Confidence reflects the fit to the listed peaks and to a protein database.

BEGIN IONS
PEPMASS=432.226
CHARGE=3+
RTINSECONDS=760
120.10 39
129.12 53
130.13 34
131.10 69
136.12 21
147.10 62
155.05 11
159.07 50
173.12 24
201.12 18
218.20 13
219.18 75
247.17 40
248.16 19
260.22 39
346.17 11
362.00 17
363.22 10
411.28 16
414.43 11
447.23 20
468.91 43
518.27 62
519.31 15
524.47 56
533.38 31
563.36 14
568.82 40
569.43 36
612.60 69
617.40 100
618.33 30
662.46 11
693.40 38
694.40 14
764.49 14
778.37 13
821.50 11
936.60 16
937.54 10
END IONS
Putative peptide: ASAEDKGNYVIK
Confidence: 99%
Modified residues: none
Formula: C56H91N15O20
Cleavages seen: 8 of 11
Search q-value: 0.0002
Protein: SLH domain-containing protein (Ccel_3398, B8I1Q1)
Location: 570-581
Taxon: Ruminiclostridium cellulolyticum
Stretches of unproven order: G7-V10
Peak annotations: y1 +K at 147.10, y2 +I at 260.22, y6 at 693.40, y7 +K at 821.50, y7²⁺ at 411.28, y8 +D at 936.60, y9²⁺ +E at 533.38, y10²⁺ +A at 568.82, y11²⁺ +S at 612.60, b2 +AS at 159.07, b10²⁺ at 518.27, y1-H2O at 129.12, a2 at 131.10, y8²⁺ or b9²⁺ at 468.91, immonium Y at 136.12, y6 M+1 at 694.40, y8 M+1 at 937.54

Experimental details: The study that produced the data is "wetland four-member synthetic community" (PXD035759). Conditions of this sample: organism: Ruminiclostridium cellulolyticum + Desulfovibrio vulgaris + Methanospirillum hungatei + Methanosaeta concilii; strain: H10 + Hildenborough + JF-1 + GP6; material: cells (quad-culture cell pellet); medium: modified VM medium with 10 g/L cellulose. The peptides result from digestion with trypsin. Acquired on LTQ Orbitrap Elite with HCD. Fragment m/z values are accurate only to about 0.5.